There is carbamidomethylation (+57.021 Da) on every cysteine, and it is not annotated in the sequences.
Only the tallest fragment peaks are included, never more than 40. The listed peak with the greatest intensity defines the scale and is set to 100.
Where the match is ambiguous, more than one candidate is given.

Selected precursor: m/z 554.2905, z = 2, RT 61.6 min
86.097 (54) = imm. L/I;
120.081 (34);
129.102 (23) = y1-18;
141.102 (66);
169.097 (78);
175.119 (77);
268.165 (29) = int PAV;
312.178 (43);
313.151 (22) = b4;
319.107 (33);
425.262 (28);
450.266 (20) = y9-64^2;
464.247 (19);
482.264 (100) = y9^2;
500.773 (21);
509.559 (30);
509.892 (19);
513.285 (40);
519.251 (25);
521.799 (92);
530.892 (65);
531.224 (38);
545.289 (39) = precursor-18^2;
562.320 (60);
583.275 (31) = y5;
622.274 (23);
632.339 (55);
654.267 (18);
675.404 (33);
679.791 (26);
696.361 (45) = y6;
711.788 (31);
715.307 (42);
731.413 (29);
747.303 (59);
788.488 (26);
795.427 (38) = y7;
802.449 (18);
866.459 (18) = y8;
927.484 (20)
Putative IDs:
* GSPAVLTTSM(ox)K (0.99)
Chemical formula: C46H82N12O17S; Intensity explained: 27%; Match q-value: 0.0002; Measured neutral mass: 1106.566 Da

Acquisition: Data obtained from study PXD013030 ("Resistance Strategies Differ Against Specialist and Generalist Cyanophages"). Sample conditions: organism: Synechococcus; treatment: uninfected. Cleaved with trypsin. Mass spectrometer Q Exactive, fragmentation HCD.